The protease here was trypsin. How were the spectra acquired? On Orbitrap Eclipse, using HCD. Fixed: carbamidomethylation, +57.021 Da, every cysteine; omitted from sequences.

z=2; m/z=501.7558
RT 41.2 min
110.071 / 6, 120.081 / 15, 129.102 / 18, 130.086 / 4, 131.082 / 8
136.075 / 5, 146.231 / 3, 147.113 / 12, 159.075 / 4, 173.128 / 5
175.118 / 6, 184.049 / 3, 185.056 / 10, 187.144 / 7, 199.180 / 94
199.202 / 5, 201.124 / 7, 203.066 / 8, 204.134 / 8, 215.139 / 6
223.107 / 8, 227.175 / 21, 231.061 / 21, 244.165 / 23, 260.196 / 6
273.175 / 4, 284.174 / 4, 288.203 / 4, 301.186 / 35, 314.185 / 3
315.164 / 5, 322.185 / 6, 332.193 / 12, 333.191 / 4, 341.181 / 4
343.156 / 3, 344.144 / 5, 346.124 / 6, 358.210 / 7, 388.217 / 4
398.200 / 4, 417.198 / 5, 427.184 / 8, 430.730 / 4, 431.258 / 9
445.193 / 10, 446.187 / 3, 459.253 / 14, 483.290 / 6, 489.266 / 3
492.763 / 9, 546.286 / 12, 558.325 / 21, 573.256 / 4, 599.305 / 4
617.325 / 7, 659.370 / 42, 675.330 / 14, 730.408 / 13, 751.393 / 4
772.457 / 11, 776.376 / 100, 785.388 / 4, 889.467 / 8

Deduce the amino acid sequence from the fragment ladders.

From precursor m/z 501.7558 and charge 2+, the neutral mass comes to 1001.497 Da.

y series (read from the C-terminus; start 19.018, water plus a proton):
y1 147.113: +128.095 = K
y2 244.165: +97.052 = P
y3 358.210: +114.045 = N
y4 459.253: +101.043 = T
y5 558.325: +99.072 = V
y6 659.370: +101.045 = T
y7 772.457: +113.087 = L/I
Gap between the last y ion and the whole peptide (MH+): 230.05 = possibly D + D

b series read N-terminus first; origin at a proton (1.007):
b2 231.061: +230.054 = possibly D + D
b3 344.144: +113.083 = L/I
b4 445.193: +101.049 = T

Combined: [gap 230.054]LTVTNPK. These steps give only the mass of each gap. L is written for L/I.

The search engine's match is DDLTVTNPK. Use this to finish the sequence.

Gap 230.054 -> DD (230.054)
Peptide mass: 1001.503 Da (calculated).

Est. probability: 0.99
What each peak is:
* 147.113 = y(1) +K
* 244.165 = y(2) +P
* 358.210 = y(3) +N
* 459.253 = y(4) +T
* 558.325 = y(5) +V
* 659.370 = y(6) +T
* 772.457 = y(7) +L
* 231.061 = b(2) +DD
* 344.144 = b(3) +L
* 445.193 = b(4) +T
* 129.102 = y(1)-H2O
* 130.086 = y(1)-NH3
* 341.181 = y(3)-NH3
* 427.184 = b(4)-H2O
* 203.066 = a(2)
* 417.198 = a(4)
* 315.164 = internal VTN
Looks chimeric with: LITEDVQGK [z=2] - y(2) 204.134, b(2) 227.175, y(3) 332.193, y(4) 431.258, y(5) 546.286, y(6) 675.330, y(7) 776.376, y(8) 889.467